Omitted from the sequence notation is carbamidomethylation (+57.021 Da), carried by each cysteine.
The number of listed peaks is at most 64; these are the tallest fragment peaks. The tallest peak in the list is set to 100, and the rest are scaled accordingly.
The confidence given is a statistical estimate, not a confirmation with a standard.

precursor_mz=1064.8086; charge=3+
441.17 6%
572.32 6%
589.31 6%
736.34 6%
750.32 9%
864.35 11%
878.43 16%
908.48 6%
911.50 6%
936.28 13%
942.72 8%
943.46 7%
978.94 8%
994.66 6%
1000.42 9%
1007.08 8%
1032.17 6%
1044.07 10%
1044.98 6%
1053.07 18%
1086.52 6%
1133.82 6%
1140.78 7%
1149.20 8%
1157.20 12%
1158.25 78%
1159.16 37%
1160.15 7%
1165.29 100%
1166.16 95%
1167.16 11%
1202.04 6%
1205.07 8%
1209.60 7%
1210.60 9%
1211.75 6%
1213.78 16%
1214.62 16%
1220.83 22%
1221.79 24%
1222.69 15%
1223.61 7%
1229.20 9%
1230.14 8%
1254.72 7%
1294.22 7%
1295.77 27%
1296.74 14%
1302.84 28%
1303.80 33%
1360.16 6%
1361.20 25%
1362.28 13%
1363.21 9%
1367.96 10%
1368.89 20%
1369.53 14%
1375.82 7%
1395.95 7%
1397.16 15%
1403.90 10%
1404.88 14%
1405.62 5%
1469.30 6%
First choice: unassigned

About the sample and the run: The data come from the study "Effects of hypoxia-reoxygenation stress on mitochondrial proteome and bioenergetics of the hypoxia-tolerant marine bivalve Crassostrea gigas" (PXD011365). This one is from Magallana gigas. The proteins had been digested by trypsin. Expect fragment mass errors of up to 0.5 m/z.